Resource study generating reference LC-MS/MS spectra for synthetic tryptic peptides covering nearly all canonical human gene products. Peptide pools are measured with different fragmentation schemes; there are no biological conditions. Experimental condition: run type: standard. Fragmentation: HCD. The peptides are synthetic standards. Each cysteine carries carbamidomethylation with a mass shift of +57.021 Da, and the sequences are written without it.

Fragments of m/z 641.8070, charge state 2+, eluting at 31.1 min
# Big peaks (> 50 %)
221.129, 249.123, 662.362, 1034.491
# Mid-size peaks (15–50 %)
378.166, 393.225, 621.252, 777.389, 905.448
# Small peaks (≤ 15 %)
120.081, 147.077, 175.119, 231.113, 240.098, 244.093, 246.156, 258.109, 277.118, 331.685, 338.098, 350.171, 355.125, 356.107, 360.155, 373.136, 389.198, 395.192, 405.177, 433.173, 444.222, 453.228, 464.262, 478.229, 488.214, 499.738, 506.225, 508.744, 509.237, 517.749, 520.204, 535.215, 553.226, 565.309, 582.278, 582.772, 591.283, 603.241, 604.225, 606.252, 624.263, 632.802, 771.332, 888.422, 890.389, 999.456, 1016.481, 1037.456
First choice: TFEQDPTAFAR
Confidence: 99%
Modifications: none | Formula: C57H83N15O19 | Mass error: +0.4 ppm | Matched intensity: 97% | Bond coverage: 10 of 10 | Precursor neutral mass: 1281.599 Da | Residues whose order the peaks leave open: none
Assigned peaks: 662.362 -> y(6); 221.129 -> a(2); 249.123 -> b(2); 1034.491 -> y(9); 777.389 -> y(7); 905.448 -> y(8); 378.166 -> b(3); 621.252 -> b(5); 393.225 -> y(3); 246.156 -> y(2); 355.125 -> internal EQD-H2O; 517.749 -> y(9)++; 632.802 -> parent-H2O++; 373.136 -> internal EQD; 240.098 -> internal EQ-H2O; 331.685 -> y(6)++; 258.109 -> internal EQ; 506.225 -> b(4); 464.262 -> y(4); 591.283 -> y(10)++; 175.119 -> y(1); 509.237 -> y(9)-NH3++; 277.118 -> internal FE; 565.309 -> y(5); 888.422 -> y(8)-NH3; 1016.481 -> y(9)-H2O; 453.228 -> y(8)++; 360.155 -> b(3)-H2O; 444.222 -> y(8)-H2O++; 120.081 -> immonium F; 508.744 -> y(9)-H2O++; 389.198 -> y(7)++; 603.241 -> b(5)-H2O; 520.204 -> internal FEQD; 405.177 -> internal FEQ; 244.093 -> internal QD; 582.772 -> y(10)-NH3++; 890.389 -> b(8); 604.225 -> b(5)-NH3; 231.113 -> b(2)-H2O; 1037.456 -> b(9); 582.278 -> y(10)-H2O++; 488.214 -> b(4)-H2O; 350.171 -> a(3); 478.229 -> a(4)